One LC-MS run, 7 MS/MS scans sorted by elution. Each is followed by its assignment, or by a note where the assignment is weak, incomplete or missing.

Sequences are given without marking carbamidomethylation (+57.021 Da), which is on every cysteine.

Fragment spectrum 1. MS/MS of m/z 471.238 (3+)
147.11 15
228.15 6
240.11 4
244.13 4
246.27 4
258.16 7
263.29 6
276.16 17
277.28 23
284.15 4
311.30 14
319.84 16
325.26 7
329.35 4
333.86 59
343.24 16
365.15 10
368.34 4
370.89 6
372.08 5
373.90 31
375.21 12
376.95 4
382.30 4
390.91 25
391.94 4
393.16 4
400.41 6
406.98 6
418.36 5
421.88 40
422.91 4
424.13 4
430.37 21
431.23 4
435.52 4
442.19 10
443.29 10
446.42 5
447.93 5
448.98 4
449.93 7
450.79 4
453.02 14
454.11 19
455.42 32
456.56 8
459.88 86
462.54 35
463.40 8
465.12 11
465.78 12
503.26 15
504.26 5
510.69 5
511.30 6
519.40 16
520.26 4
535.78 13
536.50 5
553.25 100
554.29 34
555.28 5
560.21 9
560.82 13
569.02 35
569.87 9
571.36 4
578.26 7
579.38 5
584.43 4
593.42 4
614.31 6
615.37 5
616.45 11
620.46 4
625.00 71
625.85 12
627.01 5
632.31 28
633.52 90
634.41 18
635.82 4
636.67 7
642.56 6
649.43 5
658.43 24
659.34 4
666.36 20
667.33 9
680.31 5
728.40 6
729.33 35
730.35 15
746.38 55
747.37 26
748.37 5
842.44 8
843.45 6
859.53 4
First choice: RGGD[Dehydrated]GQINEQVEK
Certainty: 0.85
Could also be: none close
Explained peaks: 553.25 [b6], 633.52 [b12^2], 333.86 [b7^2], 746.38 [y6], 569.02 [b11^2], 554.29 [b6+i], 455.42 [b9^2], 373.90 [y6^2], 632.31 [y5], 747.37 [y6+i], 390.91 [b8^2], 277.28 [b6^2], 430.37 [y7^2], 666.36 [b7], 276.16 [y2], 519.40 [b10^2], 147.11 [y1], 503.26 [y4], 375.21 [y3], 667.33 [b7+i], 258.16 [y2-H2O], 614.31 [y5-H2O], 504.26 [y4+i], 571.36 [y10^2], 859.53 [y7]

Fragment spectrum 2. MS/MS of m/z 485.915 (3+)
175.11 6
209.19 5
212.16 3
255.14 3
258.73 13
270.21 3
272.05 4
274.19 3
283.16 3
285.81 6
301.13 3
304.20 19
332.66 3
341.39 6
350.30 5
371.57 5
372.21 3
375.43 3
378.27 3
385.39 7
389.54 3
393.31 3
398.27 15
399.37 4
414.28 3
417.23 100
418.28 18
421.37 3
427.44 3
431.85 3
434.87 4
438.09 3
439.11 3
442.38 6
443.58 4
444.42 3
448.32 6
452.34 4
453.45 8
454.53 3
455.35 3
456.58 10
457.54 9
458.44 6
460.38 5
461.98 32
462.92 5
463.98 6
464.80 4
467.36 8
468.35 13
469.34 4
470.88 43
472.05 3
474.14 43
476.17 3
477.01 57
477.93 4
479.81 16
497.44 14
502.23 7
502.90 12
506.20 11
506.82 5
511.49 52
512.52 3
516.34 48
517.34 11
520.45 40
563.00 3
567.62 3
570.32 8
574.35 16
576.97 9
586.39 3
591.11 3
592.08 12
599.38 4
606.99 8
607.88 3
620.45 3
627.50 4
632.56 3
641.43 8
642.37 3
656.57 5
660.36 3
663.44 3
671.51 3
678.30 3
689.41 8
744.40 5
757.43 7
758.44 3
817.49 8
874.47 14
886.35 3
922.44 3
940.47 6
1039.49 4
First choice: LRDGQED[Dehydrated]GSVIER
Certainty: 0.60
Could also be: LRDGQE[Dehydrated]DGSVIER 0.25
Positional isomers that this scan does not fully resolve.
Explained peaks (top candidate): 417.23 [y3], 511.49 [b10-H2O^2], 516.34 [y4], 470.88 [b9^2], 520.45 [b10^2], 461.98 [b9-H2O^2], 304.20 [y2], 418.28 [y3+i], 258.73 [y4^2], 517.34 [y4+i], 576.97 [b11^2], 641.43 [b12^2], 570.32 [b5], 757.43 [y7], 940.47 [b9], 175.11 [y1], 1039.49 [b10], 886.35 [y8], 270.21 [b2], 758.44 [y7+i], 660.36 [y6]

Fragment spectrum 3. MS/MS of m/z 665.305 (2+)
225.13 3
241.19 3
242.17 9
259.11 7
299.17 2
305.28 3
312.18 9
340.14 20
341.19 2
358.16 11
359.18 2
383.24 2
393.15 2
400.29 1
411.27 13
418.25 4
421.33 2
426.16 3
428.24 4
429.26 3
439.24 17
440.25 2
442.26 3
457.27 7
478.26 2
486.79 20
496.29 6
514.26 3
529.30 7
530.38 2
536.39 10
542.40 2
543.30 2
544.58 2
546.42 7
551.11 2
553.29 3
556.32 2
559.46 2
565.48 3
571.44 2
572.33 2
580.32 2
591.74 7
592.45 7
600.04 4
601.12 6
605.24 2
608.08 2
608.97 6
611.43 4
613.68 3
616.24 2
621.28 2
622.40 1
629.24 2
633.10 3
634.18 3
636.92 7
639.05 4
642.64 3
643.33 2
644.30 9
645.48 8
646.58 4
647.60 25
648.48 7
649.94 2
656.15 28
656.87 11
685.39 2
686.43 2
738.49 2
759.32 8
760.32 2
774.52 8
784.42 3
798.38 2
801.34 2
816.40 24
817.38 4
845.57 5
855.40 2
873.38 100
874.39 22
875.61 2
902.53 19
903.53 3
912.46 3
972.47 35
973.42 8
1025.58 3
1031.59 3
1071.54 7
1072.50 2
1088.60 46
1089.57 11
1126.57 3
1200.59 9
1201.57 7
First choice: EEVVGGDDSD[Dehydrated]GLR
Certainty: 0.70
Could also be: EEVVGGDDS[Dehydrated]DGLR 0.15
Positional isomers that this scan does not fully resolve.
Explained peaks (top candidate): 873.38 [y9], 972.47 [y10], 656.15 [parent-H2O^2], 816.40 [y8], 874.39 [y9+i], 486.79 [y10^2], 340.14 [b3-H2O], 439.24 [b4-H2O], 358.16 [b3], 536.39 [y11^2], 644.30 [y6], 1200.59 [y12], 759.32 [y7], 973.42 [y10+i], 1071.54 [y11], 457.27 [b4], 1201.57 [y12+i], 259.11 [b2], 529.30 [y5], 496.29 [b5-H2O], 817.38 [y8+i], 553.29 [b6-H2O], 514.26 [b5], 241.19 [b2-H2O], 442.26 [y4], 855.40 [y9-H2O], 1072.50 [y11+i], 801.34 [b8], 440.25 [b4-H2O+i], 530.38 [y5+i], 760.32 [y7+i], 359.18 [b3+i]

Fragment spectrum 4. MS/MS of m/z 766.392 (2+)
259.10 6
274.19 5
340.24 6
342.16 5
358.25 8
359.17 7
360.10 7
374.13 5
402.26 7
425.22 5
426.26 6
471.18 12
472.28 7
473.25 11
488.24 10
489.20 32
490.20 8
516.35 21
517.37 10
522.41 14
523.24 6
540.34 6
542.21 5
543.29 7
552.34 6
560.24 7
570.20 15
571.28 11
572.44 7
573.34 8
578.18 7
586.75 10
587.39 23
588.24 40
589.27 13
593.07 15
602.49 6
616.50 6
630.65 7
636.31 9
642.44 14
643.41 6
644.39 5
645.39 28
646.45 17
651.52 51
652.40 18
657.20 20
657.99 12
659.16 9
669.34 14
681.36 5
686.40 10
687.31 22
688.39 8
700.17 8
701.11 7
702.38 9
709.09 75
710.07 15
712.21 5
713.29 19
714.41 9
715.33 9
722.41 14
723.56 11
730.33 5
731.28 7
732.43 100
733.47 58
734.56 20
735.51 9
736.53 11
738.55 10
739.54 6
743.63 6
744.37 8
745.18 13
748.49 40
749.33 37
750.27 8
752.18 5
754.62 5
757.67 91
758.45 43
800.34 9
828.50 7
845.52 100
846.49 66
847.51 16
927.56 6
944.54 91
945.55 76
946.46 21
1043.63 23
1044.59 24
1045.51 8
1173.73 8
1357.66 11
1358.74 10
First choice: DN[Deamidated]EEVVLSENKVR
Certainty: 0.95
Could also be: none close
Explained peaks: 845.52 [y7], 732.43 [y6], 757.67 [parent-H2O^2], 944.54 [y8], 709.09 [y12^2], 846.49 [y7+i], 733.47 [y6+i], 651.52 [y11^2], 588.24 [b5], 489.20 [b4], 645.39 [y5], 1043.63 [y9], 687.31 [b6], 516.35 [y4], 570.20 [b5-H2O], 669.34 [b6-H2O], 522.41 [y9^2], 589.27 [b5+i], 471.18 [b4-H2O], 1357.66 [b12], 1358.74 [b12+i], 800.34 [b7], 490.20 [b4+i], 688.39 [b6+i], 560.24 [a5], 360.10 [b3], 828.50 [y7-NH3], 402.26 [y3], 927.56 [y8-NH3], 342.16 [b3-H2O], 274.19 [y2]

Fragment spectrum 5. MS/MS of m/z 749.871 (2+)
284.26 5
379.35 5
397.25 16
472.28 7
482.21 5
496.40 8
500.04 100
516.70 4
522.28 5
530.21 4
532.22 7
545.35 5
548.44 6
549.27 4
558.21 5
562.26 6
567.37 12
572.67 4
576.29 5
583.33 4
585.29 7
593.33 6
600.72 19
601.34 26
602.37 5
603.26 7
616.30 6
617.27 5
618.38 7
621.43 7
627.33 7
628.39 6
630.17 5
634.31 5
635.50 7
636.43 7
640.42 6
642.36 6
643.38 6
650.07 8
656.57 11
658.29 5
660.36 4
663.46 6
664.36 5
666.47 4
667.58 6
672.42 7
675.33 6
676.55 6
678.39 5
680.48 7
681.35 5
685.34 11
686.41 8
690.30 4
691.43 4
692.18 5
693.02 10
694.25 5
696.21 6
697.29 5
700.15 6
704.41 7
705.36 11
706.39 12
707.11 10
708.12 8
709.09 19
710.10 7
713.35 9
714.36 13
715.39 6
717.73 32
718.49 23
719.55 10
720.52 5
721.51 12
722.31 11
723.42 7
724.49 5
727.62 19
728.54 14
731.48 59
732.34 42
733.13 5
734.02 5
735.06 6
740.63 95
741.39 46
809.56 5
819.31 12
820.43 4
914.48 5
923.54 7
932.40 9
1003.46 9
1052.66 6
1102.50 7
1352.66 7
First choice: [Delta:H(2)C(2)]-EGSM[Oxidation]ENEIAVLHK
Certainty: 0.65
Could also be: none close
Explained peaks: 740.63 [parent-H2O^2], 600.72 [y10^2], 397.25 [y3], 567.37 [y5], 819.31 [b7], 1003.46 [b9], 932.40 [b8], 496.40 [y4], 1102.50 [b10], 923.54 [y8], 1352.66 [b12], 680.48 [y6], 1052.66 [y9], 379.35 [y3-H2O], 576.29 [b5], 809.56 [y7], 284.26 [y2], 914.48 [b8-H2O], 558.21 [b5-H2O], 690.30 [b6], 820.43 [b7+i]

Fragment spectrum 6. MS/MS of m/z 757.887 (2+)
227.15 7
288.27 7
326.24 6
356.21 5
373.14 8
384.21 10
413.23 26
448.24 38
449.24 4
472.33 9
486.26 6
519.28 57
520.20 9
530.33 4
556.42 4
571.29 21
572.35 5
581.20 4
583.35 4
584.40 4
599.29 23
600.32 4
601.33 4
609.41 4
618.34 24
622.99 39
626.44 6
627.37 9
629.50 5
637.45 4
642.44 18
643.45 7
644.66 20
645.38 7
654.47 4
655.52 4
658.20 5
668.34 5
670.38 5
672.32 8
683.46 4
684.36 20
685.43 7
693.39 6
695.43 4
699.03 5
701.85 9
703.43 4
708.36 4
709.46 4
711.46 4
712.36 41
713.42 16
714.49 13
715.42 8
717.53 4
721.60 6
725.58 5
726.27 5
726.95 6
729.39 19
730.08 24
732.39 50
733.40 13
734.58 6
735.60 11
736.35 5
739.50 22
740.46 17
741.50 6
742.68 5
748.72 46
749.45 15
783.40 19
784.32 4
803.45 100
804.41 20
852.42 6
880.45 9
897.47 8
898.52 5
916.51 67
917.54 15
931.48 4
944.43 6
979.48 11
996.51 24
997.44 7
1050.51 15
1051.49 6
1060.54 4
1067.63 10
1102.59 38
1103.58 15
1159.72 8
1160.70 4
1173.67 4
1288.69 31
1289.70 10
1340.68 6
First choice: PEWWLANVACLR
Certainty: 0.99
Could also be: none close
Explained peaks: 803.45 [y7], 916.51 [y8], 519.28 [y4], 732.39 [y6], 748.72 [parent-H2O^2], 712.36 [b5], 1102.59 [y9], 448.24 [y3], 1288.69 [y10], 413.23 [b3], 996.51 [b8], 618.34 [y5], 599.29 [b4], 571.29 [a4], 684.36 [a5], 804.41 [y7+i], 783.40 [b6], 713.42 [b5+i], 1050.51 [b9-NH3], 917.54 [y8+i], 1103.58 [y9+i], 733.40 [y6+i], 979.48 [b8-NH3], 1067.63 [b9], 1289.70 [y10+i], 880.45 [b7-NH3], 520.20 [y4+i], 897.47 [b7], 997.44 [b8+i], 227.15 [b2], 288.27 [y2], 1340.68 [b11], 1051.49 [b9-NH3+i], 709.46 [y11^2], 449.24 [y3+i], 784.32 [b6+i], 601.33 [y5-NH3], 581.20 [b4-H2O]

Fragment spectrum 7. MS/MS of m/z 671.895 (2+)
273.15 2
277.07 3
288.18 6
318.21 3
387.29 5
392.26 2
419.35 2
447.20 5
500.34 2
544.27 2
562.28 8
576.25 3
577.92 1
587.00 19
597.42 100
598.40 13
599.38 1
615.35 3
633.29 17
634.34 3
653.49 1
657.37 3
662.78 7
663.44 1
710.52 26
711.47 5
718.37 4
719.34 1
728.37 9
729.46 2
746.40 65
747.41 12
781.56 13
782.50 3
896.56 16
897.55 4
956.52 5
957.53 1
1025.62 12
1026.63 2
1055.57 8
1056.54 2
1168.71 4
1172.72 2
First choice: [Acetyl]-EVAAGYLVPLLR
Certainty: 0.35
Could also be: none close
Explained peaks: 597.42 [y5], 746.40 [b7], 710.52 [y6], 633.29 [b6], 598.40 [y5+i], 747.41 [b7+i], 728.37 [b7-H2O], 1055.57 [b10], 288.18 [y2], 711.47 [y6+i], 1168.71 [b11], 718.37 [a7], 615.35 [b6-H2O], 634.34 [b6+i], 1056.54 [b10+i], 729.46 [b7-H2O+i]

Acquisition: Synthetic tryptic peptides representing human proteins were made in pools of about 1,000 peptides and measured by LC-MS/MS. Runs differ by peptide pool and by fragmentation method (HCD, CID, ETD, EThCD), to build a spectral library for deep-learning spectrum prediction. Experimental condition: run type: standard; material: synthetic tryptic peptide pool. Spectra were recorded on Orbitrap Fusion ETD using CID fragmentation. Low-resolution MS/MS; allow 0.5 m/z on fragment masses. Origin: chemical peptide synthesis.